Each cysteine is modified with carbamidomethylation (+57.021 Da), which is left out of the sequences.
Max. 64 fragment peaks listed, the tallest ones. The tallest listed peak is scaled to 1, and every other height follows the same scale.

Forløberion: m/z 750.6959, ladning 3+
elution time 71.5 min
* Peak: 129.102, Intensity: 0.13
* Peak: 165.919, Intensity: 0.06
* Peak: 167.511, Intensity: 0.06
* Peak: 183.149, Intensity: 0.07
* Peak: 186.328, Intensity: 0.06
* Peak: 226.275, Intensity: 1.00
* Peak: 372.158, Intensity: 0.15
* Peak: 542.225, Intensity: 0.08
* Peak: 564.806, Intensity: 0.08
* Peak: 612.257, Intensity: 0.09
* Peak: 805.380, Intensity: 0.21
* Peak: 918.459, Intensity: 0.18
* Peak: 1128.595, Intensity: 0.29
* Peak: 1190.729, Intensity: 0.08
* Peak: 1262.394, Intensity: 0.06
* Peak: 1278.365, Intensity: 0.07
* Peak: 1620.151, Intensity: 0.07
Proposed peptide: (pyro)-QLM(ox)STTM(ox)EGKPLLSNSDNLR
How sure: 60%
Also possible: none found
Annotated peaks: 372.158 -> b3; 542.225 -> b5-H2O; 564.806 -> y10^2+; 805.380 -> y7; 918.459 -> y8; 1128.595 -> y10

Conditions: The study's record names Synechocystis sp. PCC 6803 and Chlamydomonas reinhardtii. Recorded for this sample: extract: co-immunoprecipitation eluate, in-gel trypsin digest. The proteins were cleaved with trypsin. The fragmentation method was HCD.